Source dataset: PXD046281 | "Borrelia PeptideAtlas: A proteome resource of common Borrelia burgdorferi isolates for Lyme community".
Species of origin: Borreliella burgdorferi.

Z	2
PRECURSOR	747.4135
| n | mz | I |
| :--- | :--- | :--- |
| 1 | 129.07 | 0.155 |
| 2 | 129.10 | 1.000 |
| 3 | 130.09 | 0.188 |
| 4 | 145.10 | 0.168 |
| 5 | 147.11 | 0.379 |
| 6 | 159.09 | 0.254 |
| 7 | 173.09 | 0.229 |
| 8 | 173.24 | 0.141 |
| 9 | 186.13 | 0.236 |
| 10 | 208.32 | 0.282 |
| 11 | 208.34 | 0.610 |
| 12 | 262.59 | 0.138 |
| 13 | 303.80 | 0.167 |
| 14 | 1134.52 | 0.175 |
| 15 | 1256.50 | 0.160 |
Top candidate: unidentified
Measured neutral mass: 1492.812 Da